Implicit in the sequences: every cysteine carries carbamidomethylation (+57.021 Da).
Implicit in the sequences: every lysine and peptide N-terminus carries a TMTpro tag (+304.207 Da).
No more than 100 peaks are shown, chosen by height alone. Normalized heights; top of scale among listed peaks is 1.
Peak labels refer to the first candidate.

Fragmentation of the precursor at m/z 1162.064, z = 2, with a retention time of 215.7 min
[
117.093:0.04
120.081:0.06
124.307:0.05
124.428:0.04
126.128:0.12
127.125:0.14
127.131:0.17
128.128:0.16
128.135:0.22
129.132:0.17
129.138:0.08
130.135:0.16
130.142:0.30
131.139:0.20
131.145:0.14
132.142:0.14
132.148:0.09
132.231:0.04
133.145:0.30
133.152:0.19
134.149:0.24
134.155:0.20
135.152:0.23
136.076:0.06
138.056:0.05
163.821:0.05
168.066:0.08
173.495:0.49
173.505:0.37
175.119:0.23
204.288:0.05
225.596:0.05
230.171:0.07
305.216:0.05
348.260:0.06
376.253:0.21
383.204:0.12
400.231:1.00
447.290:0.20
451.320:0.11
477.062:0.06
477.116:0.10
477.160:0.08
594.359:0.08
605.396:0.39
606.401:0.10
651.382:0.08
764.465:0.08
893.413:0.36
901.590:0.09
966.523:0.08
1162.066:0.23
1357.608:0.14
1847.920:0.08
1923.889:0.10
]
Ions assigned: 175.12 = y1 +R, 400.23 = y3 +PQ, 893.41 = y8, 1357.61 = y12, 376.25 = b1 +A, 447.29 = b2 +A, 594.36 = b3 +F, 651.38 = b4 +G, 764.47 = b5 +I, 966.52 = b7 +SD, 1923.89 = b16, 383.20 = y3-NH3, 348.26 = a1, 1162.07 = parent 2+, 120.08 = F immonium, 136.08 = Y immonium, 305.22 = tag ion, 126.13 = reporter ion, 127.13 = reporter ion, 127.13 = reporter ion, 128.13 = reporter ion, 128.14 = reporter ion, 129.13 = reporter ion, 129.14 = reporter ion, 130.14 = reporter ion, 130.14 = reporter ion, 131.14 = reporter ion, 131.15 = reporter ion, 132.14 = reporter ion, 132.15 = reporter ion, 133.15 = reporter ion, 133.15 = reporter ion, 134.15 = reporter ion, 134.16 = reporter ion, 135.15 = reporter ion
Assignment: AAFGISDSYVDGSSFDPQR (very strong)
Modified residues: only the fixed ones; Theoretical neutral mass: 2322.1089 Da; Bonds covered: 9 of 18; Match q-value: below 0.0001; Source protein: Serine/arginine repetitive matrix protein 2 (Srrm2, Q8BTI8); Species: Mus musculus; Order taken from the database: S6-D7, S8-D11, G12-D16, P17-Q18

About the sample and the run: The biological source of the sample is Mus musculus. Proteins were cut into peptides with trypsin. Instrument: Orbitrap Fusion, HCD.